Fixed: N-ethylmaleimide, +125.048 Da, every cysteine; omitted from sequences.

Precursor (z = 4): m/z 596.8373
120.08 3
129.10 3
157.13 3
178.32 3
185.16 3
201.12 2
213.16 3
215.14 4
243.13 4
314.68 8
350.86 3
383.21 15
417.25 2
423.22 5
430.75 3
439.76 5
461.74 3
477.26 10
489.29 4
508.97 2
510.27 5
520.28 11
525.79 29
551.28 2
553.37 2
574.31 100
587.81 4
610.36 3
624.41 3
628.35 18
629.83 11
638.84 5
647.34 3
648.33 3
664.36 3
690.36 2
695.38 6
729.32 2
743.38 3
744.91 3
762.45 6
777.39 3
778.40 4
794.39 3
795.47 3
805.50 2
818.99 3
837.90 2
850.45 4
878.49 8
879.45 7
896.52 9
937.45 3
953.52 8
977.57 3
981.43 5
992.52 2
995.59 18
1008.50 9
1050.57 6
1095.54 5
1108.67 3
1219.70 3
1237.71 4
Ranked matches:
  KPITLANGTVLEPPPLDPNGGRK 0.99
Modifications: none | Chemical formula: C106H178N30O32 | Cleavages seen: 11 of 22 | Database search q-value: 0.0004 | Protein match: Beta-lactamase-like protein (FGENESH: predicted gene_2.3, A0A0K3C7Z1) | Species: Rhodotorula toruloides | Neutral mass: 2383.320 Da | Order not shown by the fragments: K1-L5, N7-G8, P15-L16, P18-K23
Marked peaks: 574.31 y_11 2+, 525.79 y_10 2+, 628.35 y_6, 995.59 b_10, 383.21 y_11 3+, 629.83 y_12-H2O 2+, 520.28 PPPLD internal, 477.26 y_9 2+, 896.52 b_9, 953.52 y_9, 314.68 y_6 2+, 695.38 y_13 2+, 1050.57 y_10, 423.22 PPLD internal, 439.76 b_9-H2O 2+, 638.84 y_12 2+, 1237.71 b_12, 243.13 LE internal, 489.29 b_10-H2O 2+, 215.14 IT internal, 350.86 y_10 3+, 795.47 b_8, 129.10 y_1-H2O, 610.36 b_12-H2O 2+, 624.41 b_6, 213.16 VL internal, 185.16 VL-CO internal, 977.57 b_10-H2O, 744.91 y_14 2+, 1108.67 b_11, 1219.70 b_12-H2O, 743.38 y_7, 201.12 TV internal, 553.37 b_5

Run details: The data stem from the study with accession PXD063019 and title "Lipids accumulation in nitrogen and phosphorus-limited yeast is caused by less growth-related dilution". Organisms in this study: Yarrowia lipolytica and Rhodotorula toruloides. Digested with trypsin. Precursor fragmentation: HCD.